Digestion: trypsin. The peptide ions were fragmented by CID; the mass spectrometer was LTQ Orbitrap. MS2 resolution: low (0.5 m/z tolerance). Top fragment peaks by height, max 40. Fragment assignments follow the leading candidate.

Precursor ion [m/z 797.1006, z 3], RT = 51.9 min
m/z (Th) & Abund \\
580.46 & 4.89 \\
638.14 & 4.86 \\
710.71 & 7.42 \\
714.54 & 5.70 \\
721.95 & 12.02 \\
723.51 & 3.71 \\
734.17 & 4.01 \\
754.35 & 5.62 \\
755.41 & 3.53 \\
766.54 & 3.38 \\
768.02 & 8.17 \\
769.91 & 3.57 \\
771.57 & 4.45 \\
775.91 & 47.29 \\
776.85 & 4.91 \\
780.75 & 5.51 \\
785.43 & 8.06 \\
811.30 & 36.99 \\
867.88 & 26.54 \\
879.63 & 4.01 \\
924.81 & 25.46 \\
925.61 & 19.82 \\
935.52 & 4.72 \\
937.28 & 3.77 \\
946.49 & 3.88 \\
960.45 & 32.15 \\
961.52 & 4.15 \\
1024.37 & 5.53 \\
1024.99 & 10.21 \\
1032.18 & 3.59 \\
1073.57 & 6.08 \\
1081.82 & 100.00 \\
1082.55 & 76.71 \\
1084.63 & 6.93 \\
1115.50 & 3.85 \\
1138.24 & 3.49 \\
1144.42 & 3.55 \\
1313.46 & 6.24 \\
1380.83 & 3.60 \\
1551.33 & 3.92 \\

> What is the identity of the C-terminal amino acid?
It is arginine (R).

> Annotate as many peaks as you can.
580.46 y4 | 1380.83 y11 | 775.91 y13++ | 811.30 y14++ | 867.88 y15++ | 924.81 y16++ | 960.45 y17++ | 1024.99 y18++ | 1081.82 y19++ | 721.95 y19+++

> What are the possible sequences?
LLDQANIAAVTDELTQIYNKR, 99%

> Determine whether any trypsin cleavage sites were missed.
The count is 1, after K20.

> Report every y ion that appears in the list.
y4, y11, y13, y14, y15, y16, y17, y18 and y19.

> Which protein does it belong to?
Diguanylate cyclase (GGDEF)-like protein (C8U37_10688, A0A2T5IMG5), residues 131 to 151.

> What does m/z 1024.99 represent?
m/z 1024.99 = y18++; the last 18 residues (QANIAAVTDELTQIYNKR), charge 2+.